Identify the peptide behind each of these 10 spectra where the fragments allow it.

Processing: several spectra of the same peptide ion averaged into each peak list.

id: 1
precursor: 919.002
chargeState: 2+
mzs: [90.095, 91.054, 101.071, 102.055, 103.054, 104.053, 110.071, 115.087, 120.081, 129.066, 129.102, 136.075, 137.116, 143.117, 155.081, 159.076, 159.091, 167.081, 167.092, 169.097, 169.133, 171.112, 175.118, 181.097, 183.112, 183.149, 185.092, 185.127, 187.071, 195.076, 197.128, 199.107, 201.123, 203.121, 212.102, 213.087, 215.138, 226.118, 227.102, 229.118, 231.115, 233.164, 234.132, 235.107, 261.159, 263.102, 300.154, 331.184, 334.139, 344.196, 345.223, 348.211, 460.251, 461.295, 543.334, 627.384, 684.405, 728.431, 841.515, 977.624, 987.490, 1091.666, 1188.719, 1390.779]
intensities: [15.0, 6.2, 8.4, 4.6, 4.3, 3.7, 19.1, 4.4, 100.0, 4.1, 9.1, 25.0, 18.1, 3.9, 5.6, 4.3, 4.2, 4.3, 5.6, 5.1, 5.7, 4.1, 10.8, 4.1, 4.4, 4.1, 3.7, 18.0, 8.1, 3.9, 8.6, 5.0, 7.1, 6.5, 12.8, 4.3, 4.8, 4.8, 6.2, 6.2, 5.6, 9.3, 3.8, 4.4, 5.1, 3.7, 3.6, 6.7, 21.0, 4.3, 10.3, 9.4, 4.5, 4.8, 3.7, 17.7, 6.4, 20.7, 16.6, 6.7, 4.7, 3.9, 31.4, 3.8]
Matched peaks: immonium F = 120.08, a2 = 159.08, internal PV-CO = 169.13, internal TP-CO = 171.11, internal TP-H2O = 181.10, internal LS-H2O = 183.11, internal DP-CO = 185.09, y1 = 185.13, b2 = 187.07, internal PV = 197.13, internal TP = 199.11, internal LS = 201.12, internal PN = 212.10, internal DP = 213.09, internal IT = 215.14, internal FL-CO = 233.16, internal DF-CO = 235.11, internal FL = 261.16, internal DF = 263.10, b3 = 334.14, internal PVF = 344.20, internal PNK[+8.0142] = 348.21, internal PNK[+8.0142]I = 461.30, y5 = 627.38, y6 = 728.43, y7 = 841.52, y8 = 977.62, y9 = 1091.67, y10 = 1188.72, y12 = 1390.78
First choice: ADFLSDPNK[+8.0142]ITPVFVR[+10.0083]
Reliability: almost certain, 99%
Alternative assignments: none close
Monoisotopic mass: 1835.9901 Da

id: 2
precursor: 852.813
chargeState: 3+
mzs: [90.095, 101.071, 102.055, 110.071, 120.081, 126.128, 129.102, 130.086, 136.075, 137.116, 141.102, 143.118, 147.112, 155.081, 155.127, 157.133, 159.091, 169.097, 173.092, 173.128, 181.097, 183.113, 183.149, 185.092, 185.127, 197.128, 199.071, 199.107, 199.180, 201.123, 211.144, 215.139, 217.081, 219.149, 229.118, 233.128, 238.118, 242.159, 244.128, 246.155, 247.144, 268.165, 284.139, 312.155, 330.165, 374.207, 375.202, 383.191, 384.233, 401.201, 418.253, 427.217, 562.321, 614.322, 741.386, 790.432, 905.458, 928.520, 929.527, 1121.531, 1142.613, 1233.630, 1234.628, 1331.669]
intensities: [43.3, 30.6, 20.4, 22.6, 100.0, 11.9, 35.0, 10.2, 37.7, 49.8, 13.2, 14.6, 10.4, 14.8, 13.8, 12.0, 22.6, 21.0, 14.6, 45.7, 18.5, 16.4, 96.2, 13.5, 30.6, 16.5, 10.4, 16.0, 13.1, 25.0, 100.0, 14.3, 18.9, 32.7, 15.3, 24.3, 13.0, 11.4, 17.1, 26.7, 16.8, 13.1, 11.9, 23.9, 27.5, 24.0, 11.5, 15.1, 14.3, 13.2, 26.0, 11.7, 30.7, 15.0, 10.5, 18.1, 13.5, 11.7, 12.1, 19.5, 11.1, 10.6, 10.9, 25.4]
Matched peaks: immonium E = 102.06, immonium F = 120.08, y1-H2O = 137.12, y1 = 155.13, a2 = 173.13, b2-H2O = 183.11, b2 = 201.12, y2 = 242.16, b3-H2O = 312.16, b3 = 330.17, y4 = 384.23, y7 = 741.39
First choice: ISELAFPPSK[+8.0142]VVGGAAGLIEEVAASK[+8.0142]
Reliability: about even, 60%
Alternative assignments: none close

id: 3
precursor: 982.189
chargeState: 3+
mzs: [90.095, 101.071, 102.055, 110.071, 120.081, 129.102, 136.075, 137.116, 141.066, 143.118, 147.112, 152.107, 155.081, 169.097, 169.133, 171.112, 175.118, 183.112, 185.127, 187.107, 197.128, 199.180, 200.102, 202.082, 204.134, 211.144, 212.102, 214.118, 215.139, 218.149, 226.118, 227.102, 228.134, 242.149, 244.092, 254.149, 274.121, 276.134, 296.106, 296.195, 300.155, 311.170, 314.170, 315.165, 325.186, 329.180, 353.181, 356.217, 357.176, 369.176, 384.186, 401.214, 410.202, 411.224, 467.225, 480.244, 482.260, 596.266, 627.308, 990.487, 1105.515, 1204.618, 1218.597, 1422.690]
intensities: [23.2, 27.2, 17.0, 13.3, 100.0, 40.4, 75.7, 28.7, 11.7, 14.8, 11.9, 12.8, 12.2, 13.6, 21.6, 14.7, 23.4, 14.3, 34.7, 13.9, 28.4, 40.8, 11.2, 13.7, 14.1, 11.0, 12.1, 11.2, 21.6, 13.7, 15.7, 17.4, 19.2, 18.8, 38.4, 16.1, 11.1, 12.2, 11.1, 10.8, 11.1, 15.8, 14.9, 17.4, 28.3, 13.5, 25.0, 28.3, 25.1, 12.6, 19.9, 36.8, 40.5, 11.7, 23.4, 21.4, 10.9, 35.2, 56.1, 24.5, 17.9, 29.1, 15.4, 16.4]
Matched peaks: a2 = 101.07, immonium E = 102.06, immonium F = 120.08, y1-H2O = 129.10, y1 = 147.11, y2-NH3 = 187.11, y2 = 204.13, b3 = 228.13, b4 = 315.17, y4 = 480.24, y10 = 1204.62
First choice: AGVSN[+0.9840]LLDILSAVTGQSIPELEKQFEGK
Reliability: less likely, 35%
Alternative assignments: AGVSNLLDILSAVTGQ[+0.9840]SIPELEKQFEGK (less likely, 20%)

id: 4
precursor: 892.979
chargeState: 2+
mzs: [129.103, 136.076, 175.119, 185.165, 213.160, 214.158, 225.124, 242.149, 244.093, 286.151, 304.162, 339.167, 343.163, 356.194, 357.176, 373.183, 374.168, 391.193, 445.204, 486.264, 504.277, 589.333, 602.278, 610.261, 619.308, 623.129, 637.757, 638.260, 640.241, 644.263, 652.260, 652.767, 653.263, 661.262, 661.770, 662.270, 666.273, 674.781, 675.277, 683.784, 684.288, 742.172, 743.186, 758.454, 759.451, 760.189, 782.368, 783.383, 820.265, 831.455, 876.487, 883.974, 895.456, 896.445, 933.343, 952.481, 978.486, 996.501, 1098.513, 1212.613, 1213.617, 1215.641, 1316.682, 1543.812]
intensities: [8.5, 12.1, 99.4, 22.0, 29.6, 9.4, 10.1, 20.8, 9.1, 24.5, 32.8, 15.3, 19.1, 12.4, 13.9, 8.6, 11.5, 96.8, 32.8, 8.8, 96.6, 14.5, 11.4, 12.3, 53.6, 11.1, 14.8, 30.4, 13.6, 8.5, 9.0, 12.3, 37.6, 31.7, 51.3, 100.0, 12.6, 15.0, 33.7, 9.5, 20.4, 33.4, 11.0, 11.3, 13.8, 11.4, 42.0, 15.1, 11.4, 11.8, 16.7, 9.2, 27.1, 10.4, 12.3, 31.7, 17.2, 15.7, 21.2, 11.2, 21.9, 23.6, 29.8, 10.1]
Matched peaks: y1 = 175.12, a2 = 214.16, b2-NH3 = 225.12, b2 = 242.15, b3-NH3 = 339.17, b3 = 356.19, y5 = 589.33, y7 = 831.46, p-H2O^2 = 883.97, y11 = 1215.64, y12 = 1316.68, y14 = 1543.81
First choice: QLNITGNNVEITEALR
Reliability: highly likely, 90%
Alternative assignments: none close
Monoisotopic mass: 1783.9428 Da

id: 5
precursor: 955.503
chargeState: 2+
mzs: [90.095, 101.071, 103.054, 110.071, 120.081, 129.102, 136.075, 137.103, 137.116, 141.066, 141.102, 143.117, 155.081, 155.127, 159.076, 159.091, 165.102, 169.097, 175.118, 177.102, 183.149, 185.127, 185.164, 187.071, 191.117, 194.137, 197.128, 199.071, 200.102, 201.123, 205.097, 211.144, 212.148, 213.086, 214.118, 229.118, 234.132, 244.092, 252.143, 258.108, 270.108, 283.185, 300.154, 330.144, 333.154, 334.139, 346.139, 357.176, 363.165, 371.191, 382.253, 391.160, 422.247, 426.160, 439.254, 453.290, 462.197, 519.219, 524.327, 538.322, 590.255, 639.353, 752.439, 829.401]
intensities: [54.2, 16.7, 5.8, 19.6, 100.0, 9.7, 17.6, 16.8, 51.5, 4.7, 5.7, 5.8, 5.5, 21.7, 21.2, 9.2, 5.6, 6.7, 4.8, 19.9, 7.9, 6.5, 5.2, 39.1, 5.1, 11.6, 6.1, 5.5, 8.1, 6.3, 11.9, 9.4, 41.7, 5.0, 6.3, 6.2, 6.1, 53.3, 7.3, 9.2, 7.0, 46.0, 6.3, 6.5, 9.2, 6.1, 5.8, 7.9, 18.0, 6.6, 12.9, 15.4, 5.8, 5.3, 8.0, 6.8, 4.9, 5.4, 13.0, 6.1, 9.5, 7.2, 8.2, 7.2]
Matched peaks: immonium Q = 101.07, immonium F = 120.08, y1-H2O = 137.12, y1 = 155.13, a2 = 159.08, internal GF-CO = 177.10, b2 = 187.07, y2-H2O = 194.14, internal QA = 200.10, internal LD-CO = 201.12, internal GF = 205.10, y2 = 212.15, internal LD = 229.12, b3 = 244.09, internal DK[+8.0142] = 252.14, internal DAA = 258.11, y3 = 283.19, internal LDA = 300.15, internal GFQ = 333.15, internal FAD = 334.14, internal DAAV = 357.18, a4 = 363.17, internal LDAA = 371.19, y4 = 382.25, b4 = 391.16, internal ADK[+8.0142]V = 422.25, y5 = 453.29, b5 = 519.22, y6 = 524.33, b6 = 590.26, y7 = 639.35, y8 = 752.44
First choice: DAGFQAFADK[+8.0142]VLDAAVAGK[+8.0142]
Reliability: almost certain, 99%
Alternative assignments: none close
Monoisotopic mass: 1908.9916 Da

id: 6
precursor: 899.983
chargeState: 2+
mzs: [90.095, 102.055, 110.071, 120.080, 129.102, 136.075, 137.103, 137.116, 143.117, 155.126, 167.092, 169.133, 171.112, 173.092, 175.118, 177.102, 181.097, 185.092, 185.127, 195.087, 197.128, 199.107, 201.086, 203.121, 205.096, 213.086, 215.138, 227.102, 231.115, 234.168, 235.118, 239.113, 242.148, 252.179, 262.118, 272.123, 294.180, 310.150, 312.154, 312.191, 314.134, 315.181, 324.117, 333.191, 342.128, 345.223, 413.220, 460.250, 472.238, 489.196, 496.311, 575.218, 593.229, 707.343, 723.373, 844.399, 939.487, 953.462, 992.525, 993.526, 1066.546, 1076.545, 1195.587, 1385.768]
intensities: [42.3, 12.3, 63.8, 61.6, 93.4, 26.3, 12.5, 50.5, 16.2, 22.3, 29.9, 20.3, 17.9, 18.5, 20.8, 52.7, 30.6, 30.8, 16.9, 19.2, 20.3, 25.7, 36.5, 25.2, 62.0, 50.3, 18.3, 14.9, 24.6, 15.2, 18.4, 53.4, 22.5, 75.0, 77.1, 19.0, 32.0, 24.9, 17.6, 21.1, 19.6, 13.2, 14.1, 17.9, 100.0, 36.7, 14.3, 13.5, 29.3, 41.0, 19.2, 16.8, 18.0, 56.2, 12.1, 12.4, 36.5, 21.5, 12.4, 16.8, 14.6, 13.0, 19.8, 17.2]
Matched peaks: immonium E = 102.06, immonium H = 110.07, immonium F = 120.08, y1-H2O = 137.12, y1 = 155.13, a2 = 177.10, b2 = 205.10, y2-H2O = 234.17, y2 = 252.18, b3 = 262.12, internal PTL-H2O = 294.18, internal PTL = 312.19, y8^2 = 472.24, internal PTLIA = 496.31, y6 = 707.34, y7 = 844.40
First choice: GFGVPTLIAVHPENDPK[+8.0142]
Reliability: highly likely, 90%
Alternative assignments: none close
Monoisotopic mass: 1797.9505 Da

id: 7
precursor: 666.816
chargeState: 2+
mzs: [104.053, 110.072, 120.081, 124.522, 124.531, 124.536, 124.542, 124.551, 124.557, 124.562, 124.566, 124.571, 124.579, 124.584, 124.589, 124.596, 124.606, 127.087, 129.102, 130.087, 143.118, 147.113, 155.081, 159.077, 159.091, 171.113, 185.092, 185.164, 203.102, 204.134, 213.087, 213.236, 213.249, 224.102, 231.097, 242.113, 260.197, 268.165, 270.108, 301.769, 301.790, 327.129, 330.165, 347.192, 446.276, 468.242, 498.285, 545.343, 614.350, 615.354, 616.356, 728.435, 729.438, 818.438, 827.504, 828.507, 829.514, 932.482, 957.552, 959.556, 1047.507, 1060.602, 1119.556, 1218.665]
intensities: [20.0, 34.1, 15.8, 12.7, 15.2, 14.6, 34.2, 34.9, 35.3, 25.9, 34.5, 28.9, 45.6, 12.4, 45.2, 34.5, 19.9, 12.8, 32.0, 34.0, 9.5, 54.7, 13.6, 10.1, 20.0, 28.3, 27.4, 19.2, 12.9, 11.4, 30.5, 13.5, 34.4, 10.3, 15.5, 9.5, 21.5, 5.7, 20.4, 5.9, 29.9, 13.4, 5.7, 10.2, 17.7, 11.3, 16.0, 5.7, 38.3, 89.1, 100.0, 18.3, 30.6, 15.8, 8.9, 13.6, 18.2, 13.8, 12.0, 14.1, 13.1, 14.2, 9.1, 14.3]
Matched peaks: immonium M = 104.05, y1-H2O = 129.10, y1-NH3 = 130.09, y1 = 147.11, immonium W = 159.09, y2 = 260.20, y3 = 446.28, y4 = 545.34, y7 = 818.44, y8 = 932.48, y9 = 1047.51
First choice: MGPDNGSEVWLK
Reliability: more likely than not, 80%
Alternative assignments: MGPN[+0.9840]NGSEVWLK (less likely, 10%)

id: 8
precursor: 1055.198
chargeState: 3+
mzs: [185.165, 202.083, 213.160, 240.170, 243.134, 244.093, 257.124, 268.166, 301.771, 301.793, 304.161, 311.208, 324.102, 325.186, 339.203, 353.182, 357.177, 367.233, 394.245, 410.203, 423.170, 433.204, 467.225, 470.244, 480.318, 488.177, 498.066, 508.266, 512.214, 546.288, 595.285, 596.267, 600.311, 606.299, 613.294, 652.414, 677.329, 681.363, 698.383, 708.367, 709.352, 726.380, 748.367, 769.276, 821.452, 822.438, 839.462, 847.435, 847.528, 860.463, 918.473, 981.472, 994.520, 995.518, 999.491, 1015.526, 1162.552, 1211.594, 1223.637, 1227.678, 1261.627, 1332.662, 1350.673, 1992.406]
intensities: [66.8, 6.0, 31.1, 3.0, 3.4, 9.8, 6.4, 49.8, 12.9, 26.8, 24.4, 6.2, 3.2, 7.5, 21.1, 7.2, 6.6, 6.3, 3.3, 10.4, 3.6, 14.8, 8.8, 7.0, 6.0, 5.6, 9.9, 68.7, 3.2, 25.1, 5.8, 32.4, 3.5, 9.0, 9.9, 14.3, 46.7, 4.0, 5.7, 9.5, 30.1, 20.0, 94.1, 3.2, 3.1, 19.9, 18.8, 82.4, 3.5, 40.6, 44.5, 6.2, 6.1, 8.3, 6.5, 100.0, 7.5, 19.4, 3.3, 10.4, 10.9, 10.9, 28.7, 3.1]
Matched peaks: internal VL-CO = 185.17, internal VL = 213.16, internal LE = 243.13, internal PAV = 268.17, y2 = 304.16, internal PAVA = 339.20, y3 = 433.20, internal PAVAM = 470.24, y9^2 = 508.27, y4 = 546.29, y5 = 677.33, y13-NH3^2 = 698.38, y6 = 748.37, y7 = 847.44, y8 = 918.47, y9 = 1015.53, y11 = 1227.68
First choice: ISYIS[+79.9663]TGGGAFLEFVEGKVLPAVAMLEER
Reliability: less likely, 35%
Alternative assignments: IS[+79.9663]YISTGGGAFLEFVEGKVLPAVAMLEER (less likely, 35%); ISYIST[+79.9663]GGGAFLEFVEGKVLPAVAMLEER (less likely, 10%); ISY[+79.9663]ISTGGGAFLEFVEGKVLPAVAMLEER (less likely, 10%)

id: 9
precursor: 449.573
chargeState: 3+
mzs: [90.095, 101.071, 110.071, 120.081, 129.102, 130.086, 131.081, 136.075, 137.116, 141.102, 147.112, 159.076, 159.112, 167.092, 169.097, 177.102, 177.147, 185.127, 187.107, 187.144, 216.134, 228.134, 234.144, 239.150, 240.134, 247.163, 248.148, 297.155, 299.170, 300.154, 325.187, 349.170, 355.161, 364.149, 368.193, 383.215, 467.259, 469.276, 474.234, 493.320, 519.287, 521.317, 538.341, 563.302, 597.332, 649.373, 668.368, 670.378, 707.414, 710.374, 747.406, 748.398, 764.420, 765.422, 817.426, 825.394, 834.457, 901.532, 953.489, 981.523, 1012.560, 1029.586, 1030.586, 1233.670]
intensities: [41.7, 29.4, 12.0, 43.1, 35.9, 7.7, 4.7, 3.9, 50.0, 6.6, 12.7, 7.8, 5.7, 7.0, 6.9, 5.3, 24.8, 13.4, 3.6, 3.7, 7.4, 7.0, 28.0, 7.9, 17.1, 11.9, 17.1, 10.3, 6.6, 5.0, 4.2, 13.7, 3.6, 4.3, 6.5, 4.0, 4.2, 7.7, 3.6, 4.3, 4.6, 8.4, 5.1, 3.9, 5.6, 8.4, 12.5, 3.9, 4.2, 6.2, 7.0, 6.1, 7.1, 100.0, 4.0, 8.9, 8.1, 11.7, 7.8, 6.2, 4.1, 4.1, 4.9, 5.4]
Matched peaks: immonium Q = 101.07, immonium F = 120.08, y1-H2O = 129.10, y1-NH3 = 130.09, a2 = 131.08, y1 = 147.11, b2 = 159.08, y2-H2O = 216.13, y2 = 234.14, b3-H2O = 240.13, y3 = 349.17, internal DFT = 364.15, b4-H2O = 368.19, y5 = 563.30, y6 = 710.37, y7 = 825.39
First choice: ASVQK[+8.0142]DFTIDSK
Reliability: almost certain, 99%
Alternative assignments: none close
Monoisotopic mass: 1345.6969 Da

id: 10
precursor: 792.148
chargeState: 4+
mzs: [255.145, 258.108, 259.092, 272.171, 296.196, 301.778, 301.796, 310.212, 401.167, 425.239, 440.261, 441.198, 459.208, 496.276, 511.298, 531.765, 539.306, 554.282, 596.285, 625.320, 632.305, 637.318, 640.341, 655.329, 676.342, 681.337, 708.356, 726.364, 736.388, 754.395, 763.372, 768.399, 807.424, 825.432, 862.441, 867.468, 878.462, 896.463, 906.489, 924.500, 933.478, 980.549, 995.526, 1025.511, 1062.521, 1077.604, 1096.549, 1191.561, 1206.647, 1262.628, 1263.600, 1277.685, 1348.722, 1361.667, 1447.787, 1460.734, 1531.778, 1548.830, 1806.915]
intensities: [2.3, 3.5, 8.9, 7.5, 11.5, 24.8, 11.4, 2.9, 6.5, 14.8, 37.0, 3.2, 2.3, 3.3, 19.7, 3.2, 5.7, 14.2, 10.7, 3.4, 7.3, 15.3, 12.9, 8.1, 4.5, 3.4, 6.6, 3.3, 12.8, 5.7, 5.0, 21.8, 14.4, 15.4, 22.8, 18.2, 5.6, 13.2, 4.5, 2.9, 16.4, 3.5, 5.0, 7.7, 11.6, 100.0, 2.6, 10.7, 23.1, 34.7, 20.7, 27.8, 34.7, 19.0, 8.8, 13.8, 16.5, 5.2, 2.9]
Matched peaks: y2-NH3 = 255.15, internal QE = 258.11, internal EE = 259.09, y2 = 272.17, internal PVV = 296.20, internal PIV = 310.21, internal AEEA = 401.17, internal PVVE = 425.24, y4 = 440.26, internal VEET = 459.21, y5 = 511.30, y10^2 = 539.31, internal PVVEE = 554.28, y6 = 640.34, internal PVVEET = 655.33, y7 = 768.40, y8 = 867.47, y9 = 980.55, y10 = 1077.60, y11 = 1206.65, y12 = 1277.69, y13 = 1348.72, y14 = 1447.79, y15 = 1548.83, y17 = 1806.92
First choice: QS[+79.9663]VAEEAVVAPVVEETVAAEPIVQEAPAPR
Reliability: highly likely, 85%
Alternative assignments: none close
Monoisotopic mass: 3164.5642 Da

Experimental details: Species of origin: Escherichia coli. Peptide fragmentation: HCD.